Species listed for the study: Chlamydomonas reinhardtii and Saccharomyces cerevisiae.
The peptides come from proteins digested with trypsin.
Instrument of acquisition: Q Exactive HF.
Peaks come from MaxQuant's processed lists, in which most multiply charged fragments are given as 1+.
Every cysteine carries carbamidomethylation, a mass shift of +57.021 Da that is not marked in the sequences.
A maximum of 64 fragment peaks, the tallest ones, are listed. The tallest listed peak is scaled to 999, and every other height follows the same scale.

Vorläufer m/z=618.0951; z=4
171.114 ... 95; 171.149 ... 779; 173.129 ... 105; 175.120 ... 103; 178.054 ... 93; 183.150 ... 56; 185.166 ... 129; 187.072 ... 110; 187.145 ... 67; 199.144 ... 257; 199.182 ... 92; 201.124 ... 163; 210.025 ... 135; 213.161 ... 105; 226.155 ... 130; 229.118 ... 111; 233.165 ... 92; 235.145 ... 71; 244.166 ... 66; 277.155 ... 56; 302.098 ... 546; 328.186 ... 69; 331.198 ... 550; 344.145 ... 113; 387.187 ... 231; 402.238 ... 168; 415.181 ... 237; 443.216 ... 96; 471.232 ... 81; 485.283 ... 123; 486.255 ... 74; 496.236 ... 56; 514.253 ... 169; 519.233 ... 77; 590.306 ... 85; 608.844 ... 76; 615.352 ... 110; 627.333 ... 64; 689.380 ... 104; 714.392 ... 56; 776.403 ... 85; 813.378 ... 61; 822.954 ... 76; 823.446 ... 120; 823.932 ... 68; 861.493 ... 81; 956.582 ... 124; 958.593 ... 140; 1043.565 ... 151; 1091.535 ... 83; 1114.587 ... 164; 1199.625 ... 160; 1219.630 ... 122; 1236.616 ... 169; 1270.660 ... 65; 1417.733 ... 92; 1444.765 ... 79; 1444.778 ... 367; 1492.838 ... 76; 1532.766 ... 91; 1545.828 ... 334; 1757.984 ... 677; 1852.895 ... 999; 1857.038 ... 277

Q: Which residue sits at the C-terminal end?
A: Lysine, written K.

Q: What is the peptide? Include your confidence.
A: VVADDLVLVTPKKDDFVNVAPSK
Conf.: 0.98
Could also be: none close

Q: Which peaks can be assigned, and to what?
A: 171.149 (a2), 1757.984 (y16), 331.198 (y3), 302.098 (internal ADD), 1444.778 (y13), 1545.828 (y14), 1857.038 (y17), 199.144 (b2), 415.181 (internal ADDL), 402.238 (y4), 1219.630 (y11), 344.145 (internal DDL), 615.352 (y6), 443.216 (internal DDLV), 1091.535 (y10), 861.493 (y8), 822.954 (y15++), 328.186 (internal DLV), 714.392 (y13-NH3++)